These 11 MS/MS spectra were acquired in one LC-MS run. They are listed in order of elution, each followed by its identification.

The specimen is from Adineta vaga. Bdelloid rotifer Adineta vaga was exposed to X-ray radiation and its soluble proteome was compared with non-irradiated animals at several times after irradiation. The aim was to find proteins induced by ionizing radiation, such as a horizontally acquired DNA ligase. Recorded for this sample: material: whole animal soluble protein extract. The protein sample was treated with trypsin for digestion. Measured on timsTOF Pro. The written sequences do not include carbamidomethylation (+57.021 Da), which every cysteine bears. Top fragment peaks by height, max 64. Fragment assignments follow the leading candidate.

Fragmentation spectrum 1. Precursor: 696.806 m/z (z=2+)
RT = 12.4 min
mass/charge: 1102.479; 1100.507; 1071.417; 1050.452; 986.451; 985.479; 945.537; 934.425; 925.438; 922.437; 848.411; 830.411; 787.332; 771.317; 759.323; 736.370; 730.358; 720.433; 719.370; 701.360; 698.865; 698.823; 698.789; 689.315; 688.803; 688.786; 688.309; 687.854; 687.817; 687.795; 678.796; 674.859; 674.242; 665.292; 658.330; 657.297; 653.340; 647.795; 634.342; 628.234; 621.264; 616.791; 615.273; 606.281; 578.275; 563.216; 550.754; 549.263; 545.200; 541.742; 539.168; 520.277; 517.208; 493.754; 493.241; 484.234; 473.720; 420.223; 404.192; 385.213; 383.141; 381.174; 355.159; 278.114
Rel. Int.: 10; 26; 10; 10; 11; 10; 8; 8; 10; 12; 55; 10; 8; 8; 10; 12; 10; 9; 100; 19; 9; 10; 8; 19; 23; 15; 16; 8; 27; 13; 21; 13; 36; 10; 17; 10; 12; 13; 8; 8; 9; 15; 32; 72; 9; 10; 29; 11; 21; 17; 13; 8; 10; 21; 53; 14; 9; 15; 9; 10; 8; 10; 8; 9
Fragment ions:
420.223,y4
549.263,y5
606.281,y6
719.370,y7
848.411,y8
985.479,y9
493.241,y9^2
1100.507,y10
550.754,y10^2
615.273,y11^2
545.200,b4
674.242,b5
787.332,b6
701.360,y7-H2O
830.411,y8-H2O
484.234,y9-H2O^2
541.742,y10-H2O^2
517.208,a4
687.795,p-H2O^2
ID: YEDHELGESASR
How sure: near certain, 99%
Modified residues: none
Formula: C57H85N17O24
Monoisotopic mass: 1391.5953 Da
Protein: PARP-type domain-containing protein (XAT740_LOCUS28286, A0A815CXL6)

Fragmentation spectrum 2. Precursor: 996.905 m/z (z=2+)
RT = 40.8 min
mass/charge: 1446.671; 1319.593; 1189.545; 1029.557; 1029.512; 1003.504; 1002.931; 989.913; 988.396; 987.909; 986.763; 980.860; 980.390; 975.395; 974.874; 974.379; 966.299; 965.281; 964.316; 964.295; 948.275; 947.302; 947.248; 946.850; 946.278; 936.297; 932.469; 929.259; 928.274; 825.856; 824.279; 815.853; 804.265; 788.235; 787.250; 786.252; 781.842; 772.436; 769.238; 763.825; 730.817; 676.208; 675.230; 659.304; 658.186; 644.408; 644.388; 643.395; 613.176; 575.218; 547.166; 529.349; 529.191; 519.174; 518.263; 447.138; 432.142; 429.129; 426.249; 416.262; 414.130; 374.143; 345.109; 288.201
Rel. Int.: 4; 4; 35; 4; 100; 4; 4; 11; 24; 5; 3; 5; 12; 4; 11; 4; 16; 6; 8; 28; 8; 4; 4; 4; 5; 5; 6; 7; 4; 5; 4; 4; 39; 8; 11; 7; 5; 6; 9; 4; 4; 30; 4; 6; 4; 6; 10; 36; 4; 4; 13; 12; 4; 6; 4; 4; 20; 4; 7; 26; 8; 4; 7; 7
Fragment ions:
288.201,y2
416.262,y3
529.349,y4
643.395,y5
772.436,y6
932.469,y7
1029.512,y8
1189.545,y9
659.304,y10^2
1446.671,y11
345.109,b3
432.142,b4
547.166,b5
676.208,b6
804.265,b7
964.295,b8
815.853,y13-H2O^2
414.130,b4-H2O
658.186,b6-H2O
786.252,b7-H2O
787.250,b7-NH3
946.278,b8-H2O
519.174,a5
987.909,p-H2O^2
988.396,p-NH3^2
ID: DDNSDEQCPCENIQIR
How sure: near certain, 99%
Modified residues: only the fixed ones
Formula: C76H121N25O34S2
Monoisotopic mass: 1991.7949 Da

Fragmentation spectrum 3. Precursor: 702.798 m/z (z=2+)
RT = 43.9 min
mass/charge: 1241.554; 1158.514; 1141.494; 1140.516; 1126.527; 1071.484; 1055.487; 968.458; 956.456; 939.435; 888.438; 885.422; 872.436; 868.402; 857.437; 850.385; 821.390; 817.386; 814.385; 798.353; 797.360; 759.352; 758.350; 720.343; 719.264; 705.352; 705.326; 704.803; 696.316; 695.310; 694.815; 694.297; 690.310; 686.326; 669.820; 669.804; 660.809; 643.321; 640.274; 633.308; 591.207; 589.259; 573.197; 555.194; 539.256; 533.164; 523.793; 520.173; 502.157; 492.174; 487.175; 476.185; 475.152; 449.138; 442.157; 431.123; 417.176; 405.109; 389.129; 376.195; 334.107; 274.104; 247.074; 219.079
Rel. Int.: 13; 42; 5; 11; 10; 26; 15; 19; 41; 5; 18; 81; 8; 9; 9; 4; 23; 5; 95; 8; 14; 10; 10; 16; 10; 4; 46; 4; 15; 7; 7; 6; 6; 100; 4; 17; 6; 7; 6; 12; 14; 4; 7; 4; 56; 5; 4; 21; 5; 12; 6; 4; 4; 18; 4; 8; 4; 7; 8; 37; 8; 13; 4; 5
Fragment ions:
376.195,y3
539.256,y4
686.326,y5
814.385,y6
885.422,y7
956.456,y8
1071.484,y9
1158.514,y10
247.074,b2
334.107,b3
449.138,b4
520.173,b5
591.207,b6
719.264,b7
797.360,y6-NH3
868.402,y7-NH3
939.435,y8-NH3
1140.516,y10-H2O
1141.494,y10-NH3
431.123,b4-H2O
502.157,b5-H2O
573.197,b6-H2O
219.079,a2
492.174,a5
274.104,internal-SDA
ID: DMSDAAQFYSNR
How sure: near certain, 99%
Modified residues: none
Formula: C58H85N17O22S
Monoisotopic mass: 1403.5776 Da

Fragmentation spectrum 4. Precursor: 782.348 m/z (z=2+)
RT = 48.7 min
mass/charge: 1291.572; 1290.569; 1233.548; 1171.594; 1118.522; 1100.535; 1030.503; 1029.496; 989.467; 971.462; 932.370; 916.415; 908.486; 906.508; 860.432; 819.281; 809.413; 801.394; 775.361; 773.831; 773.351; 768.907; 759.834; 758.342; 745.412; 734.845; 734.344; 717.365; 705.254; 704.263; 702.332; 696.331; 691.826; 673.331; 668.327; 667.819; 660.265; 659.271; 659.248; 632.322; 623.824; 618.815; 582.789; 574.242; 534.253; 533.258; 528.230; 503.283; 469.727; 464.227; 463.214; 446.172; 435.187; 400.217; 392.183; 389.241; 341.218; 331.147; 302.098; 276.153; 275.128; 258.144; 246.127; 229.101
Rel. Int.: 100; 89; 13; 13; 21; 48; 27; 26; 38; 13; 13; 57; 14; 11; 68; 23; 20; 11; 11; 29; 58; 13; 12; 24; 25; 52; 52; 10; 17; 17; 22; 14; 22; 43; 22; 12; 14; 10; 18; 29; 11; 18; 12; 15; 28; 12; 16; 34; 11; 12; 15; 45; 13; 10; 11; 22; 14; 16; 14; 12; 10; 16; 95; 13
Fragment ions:
276.153,y2
389.241,y3
503.283,y4
632.322,y5
745.412,y6
860.432,y7
989.467,y8
1118.522,y9
1233.548,y10
1290.569,y11
702.332,y12^2
331.147,b3
446.172,b4
704.263,b6
819.281,b7
932.370,b8
258.144,y2-H2O
971.462,y8-H2O
246.127,a2
773.351,p-H2O^2
773.831,p-NH3^2
302.098,internal-GDE
1291.572,y11 isotope
ID: CIGDEEDLENLEK
How sure: near certain, 99%
Modified residues: only the fixed ones
Formula: C63H102N16O28S
Monoisotopic mass: 1562.6770 Da

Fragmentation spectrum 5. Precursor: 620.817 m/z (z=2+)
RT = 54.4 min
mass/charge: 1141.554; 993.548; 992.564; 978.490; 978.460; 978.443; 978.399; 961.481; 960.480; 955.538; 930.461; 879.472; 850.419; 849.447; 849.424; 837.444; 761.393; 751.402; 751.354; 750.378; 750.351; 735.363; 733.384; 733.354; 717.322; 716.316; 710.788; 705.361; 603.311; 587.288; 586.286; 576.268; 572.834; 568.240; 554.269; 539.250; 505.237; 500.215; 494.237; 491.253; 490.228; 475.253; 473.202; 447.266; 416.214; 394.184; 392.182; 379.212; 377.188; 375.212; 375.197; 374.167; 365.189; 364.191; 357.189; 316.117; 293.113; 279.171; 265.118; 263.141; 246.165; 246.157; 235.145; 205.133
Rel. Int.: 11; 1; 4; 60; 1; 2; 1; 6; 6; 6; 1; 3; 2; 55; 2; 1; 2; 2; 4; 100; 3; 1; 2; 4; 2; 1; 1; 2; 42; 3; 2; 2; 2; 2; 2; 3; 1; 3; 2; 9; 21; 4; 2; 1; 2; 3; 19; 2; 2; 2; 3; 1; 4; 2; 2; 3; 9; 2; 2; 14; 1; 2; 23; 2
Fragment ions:
246.157,y2
375.197,y3
490.228,y4
603.311,y5
750.378,y6
849.447,y7
978.490,y8
1141.554,y9
263.141,b2
392.182,b3
491.253,b4
751.402,b6
357.189,y3-H2O
473.202,y4-NH3
586.286,y5-NH3
733.354,y6-NH3
960.480,y8-H2O
374.167,b3-H2O
235.145,a2
364.191,a3
265.118,internal-YE-CO
293.113,internal-YE
475.253,internal-VFLD
539.250,internal-YEVF
961.481,y8-H2O isotope
ID: VYEVFLDEAR
How sure: near certain, 99%
Modified residues: none
Formula: C57H85N13O18
Monoisotopic mass: 1239.6136 Da

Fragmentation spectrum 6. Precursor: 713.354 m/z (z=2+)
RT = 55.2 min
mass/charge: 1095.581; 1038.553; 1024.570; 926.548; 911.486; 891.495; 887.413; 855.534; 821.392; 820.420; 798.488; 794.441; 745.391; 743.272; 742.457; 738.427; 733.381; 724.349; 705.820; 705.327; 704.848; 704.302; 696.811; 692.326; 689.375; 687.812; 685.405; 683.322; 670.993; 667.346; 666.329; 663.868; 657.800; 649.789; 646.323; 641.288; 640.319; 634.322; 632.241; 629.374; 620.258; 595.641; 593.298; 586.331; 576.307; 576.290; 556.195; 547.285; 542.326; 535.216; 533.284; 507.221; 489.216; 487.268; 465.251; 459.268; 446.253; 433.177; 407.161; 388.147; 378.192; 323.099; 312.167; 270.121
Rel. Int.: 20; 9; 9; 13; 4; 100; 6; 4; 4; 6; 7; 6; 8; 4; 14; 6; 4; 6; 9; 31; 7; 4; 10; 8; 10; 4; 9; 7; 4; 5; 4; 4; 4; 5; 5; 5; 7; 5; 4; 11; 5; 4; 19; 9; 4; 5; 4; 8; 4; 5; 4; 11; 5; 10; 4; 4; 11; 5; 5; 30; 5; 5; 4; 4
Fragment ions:
794.441,y8
891.495,y9
446.253,y9^2
1038.553,y10
1095.581,y11
388.147,b4
535.216,b5
507.221,a5
704.848,p-NH3^2
ID: DSQGFPGSYGLAVK
How sure: very likely, 90%
Modified residues: none
Formula: C64H96N16O21
Monoisotopic mass: 1424.6936 Da

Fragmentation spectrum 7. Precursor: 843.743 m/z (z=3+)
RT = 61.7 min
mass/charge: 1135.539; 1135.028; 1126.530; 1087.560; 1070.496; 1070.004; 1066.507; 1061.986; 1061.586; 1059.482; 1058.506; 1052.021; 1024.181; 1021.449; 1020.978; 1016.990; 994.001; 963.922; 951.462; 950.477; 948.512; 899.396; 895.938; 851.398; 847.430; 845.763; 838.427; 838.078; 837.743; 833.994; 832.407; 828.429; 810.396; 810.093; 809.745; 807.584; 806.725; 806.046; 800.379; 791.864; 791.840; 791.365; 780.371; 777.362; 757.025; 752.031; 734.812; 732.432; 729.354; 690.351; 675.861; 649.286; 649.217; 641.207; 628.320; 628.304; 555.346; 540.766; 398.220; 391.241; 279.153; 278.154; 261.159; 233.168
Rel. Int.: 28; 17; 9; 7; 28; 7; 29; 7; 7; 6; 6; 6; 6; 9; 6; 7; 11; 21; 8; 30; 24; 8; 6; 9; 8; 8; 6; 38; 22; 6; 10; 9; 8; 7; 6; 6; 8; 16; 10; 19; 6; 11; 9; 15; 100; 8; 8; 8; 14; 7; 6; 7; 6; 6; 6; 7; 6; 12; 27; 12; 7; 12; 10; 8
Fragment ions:
278.154,y2
391.241,y3
732.432,y6
948.512,y8
1061.586,y9
851.398,y15^2
951.462,y17^2
1066.507,y19^2
1135.028,y20^2
757.025,y20^3
806.046,y21^3
261.159,b2
398.220,b3
628.304,b5
729.354,b6
828.429,b7
540.766,b9^2
649.286,b11^2
734.812,b13^2
791.365,b14^2
899.396,b16^2
963.922,b17^2
1070.004,b19^2
1126.530,b20^2
233.168,a2
837.743,p-H2O^3
838.078,p-NH3^3
791.864,b14^2 isotope
1135.539,y20^2 isotope
ID: IFHTETVHDCGGNITDELVIMK
How sure: near certain, 99%
Modified residues: only the fixed ones
Formula: C109H173N29O36S2
Monoisotopic mass: 2528.2039 Da

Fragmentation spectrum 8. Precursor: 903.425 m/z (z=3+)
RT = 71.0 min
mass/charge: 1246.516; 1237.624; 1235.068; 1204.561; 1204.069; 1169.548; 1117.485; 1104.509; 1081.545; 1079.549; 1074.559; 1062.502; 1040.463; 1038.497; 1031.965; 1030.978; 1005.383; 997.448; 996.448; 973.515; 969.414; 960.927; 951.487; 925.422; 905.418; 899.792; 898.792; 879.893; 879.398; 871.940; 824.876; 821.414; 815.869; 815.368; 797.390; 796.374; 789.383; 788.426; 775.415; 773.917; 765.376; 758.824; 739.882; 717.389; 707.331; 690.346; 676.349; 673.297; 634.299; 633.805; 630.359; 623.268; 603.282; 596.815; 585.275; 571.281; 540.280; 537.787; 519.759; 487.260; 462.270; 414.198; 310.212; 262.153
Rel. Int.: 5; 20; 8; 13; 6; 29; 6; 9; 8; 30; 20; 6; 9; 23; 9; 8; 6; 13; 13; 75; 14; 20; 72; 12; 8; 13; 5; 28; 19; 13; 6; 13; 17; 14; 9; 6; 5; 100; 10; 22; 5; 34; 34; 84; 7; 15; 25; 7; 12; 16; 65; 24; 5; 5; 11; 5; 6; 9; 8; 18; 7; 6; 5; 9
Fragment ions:
262.153,y2
462.270,y4
630.359,y6
717.389,y7
788.426,y8
951.487,y9
1079.549,y10
540.280,y10^2
596.815,y11^2
707.331,b6
969.414,b8
623.268,b10^2
758.824,b13^2
815.368,b14^2
879.398,b15^2
960.927,b16^2
996.448,b17^2
414.198,internal-GDLQ
815.869,b14^2 isotope
879.893,b15^2 isotope
ID: LQPHCAMMFEVGDLQYASPATVSR
How sure: very likely, 90%
Modified residues: only the fixed ones
Formula: C117H182N32O36S3
Monoisotopic mass: 2707.2557 Da

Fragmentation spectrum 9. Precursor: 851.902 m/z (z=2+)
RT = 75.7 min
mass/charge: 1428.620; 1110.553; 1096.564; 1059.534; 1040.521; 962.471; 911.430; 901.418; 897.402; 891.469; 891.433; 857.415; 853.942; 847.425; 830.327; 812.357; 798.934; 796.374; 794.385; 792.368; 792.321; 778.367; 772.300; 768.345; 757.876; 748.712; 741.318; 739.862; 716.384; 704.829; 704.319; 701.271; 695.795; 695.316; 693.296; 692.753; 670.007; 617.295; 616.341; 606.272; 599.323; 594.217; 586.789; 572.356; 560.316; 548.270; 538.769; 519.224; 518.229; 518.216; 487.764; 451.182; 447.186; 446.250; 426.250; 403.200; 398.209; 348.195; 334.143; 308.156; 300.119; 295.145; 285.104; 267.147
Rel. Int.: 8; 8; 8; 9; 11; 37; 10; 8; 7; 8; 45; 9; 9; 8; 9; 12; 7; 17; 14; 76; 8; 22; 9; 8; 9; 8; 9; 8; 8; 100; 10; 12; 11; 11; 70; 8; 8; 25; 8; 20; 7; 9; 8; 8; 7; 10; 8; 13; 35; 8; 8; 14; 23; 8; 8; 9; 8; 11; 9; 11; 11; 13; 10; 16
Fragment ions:
606.272,y6
693.296,y7
792.368,y8
891.433,y9
962.471,y10
704.829,y14^2
778.367,y15^2
295.145,b2
741.318,b6
812.357,b7
911.430,b8
267.147,a2
300.119,internal-PSD
447.186,internal-FPSD
617.295,internal-PSDFAV
ID: FFPSDFAVVSGGADMR
How sure: very likely, 90%
Modified residues: none
Formula: C77H111N19O23S
Monoisotopic mass: 1701.7821 Da

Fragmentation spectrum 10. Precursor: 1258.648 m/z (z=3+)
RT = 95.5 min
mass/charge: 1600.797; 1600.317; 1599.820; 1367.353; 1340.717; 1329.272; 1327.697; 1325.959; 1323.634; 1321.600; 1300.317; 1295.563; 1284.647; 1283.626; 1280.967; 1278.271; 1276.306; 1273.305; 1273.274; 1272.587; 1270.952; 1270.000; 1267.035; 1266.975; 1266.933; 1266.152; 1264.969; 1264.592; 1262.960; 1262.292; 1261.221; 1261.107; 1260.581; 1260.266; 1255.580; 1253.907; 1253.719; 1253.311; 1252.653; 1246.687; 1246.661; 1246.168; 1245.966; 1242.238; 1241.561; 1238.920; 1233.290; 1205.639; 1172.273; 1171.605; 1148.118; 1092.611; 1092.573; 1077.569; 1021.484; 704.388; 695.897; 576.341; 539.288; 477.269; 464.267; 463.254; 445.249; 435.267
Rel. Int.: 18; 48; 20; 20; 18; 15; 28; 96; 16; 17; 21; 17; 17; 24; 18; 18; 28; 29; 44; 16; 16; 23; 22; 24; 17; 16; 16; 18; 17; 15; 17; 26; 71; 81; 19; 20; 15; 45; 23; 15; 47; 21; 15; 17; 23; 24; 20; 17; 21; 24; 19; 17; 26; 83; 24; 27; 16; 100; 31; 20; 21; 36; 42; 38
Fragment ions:
1077.569,y10
539.288,y10^2
695.897,y13^2
1148.118,y21^2
1246.168,y23^2
1327.697,y24^2
1599.820,y29^2
463.254,b4
576.341,b5
704.388,b6
1021.484,b9
1283.626,b11
445.249,b4-H2O
1252.653,p-H2O^3
1246.661,y23^2 isotope
1600.317,y29^2 isotope
ID: YVSIIQDSDVYPVIYDSNNVVLSLPPIINGDHSK
How sure: very likely, 90%
Modified residues: none
Formula: C171H265N41O55
Monoisotopic mass: 3772.9200 Da

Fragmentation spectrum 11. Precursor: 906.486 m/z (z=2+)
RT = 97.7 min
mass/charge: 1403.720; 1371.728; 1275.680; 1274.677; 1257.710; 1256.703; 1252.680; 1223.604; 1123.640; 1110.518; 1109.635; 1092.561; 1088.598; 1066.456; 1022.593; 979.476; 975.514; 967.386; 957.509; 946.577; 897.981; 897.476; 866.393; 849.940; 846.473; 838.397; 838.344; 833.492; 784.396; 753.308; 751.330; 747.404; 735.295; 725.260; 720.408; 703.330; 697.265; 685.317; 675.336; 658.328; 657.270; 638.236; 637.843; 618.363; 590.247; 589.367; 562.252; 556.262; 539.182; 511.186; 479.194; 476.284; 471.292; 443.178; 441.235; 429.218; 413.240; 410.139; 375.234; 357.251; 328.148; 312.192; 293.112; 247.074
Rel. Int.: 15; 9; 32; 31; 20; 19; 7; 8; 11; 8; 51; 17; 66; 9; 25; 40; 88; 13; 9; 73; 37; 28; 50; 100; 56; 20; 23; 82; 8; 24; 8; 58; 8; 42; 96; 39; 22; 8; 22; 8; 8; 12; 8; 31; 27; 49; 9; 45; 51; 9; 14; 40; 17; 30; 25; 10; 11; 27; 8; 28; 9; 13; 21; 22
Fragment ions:
375.234,y3
476.284,y4
589.367,y5
720.408,y6
833.492,y7
946.577,y8
1109.635,y9
1256.703,y10
1371.728,y11
849.940,y14^2
312.192,b3
441.235,b4
556.262,b5
703.330,b6
866.393,b7
979.476,b8
1092.561,b9
1223.604,b10
685.317,b6-H2O
413.240,a4
675.336,a6
838.397,a7
897.476,p-H2O^2
328.148,internal-PTE
443.178,internal-PTED
590.247,internal-PTEDF
753.308,internal-PTEDFY
897.981,p-H2O^2 isotope
1257.710,y10 isotope
ID: LPTEDFYLIMLTLSR
How sure: near certain, 99%
Modified residues: none
Formula: C84H134N18O24S
Monoisotopic mass: 1810.9539 Da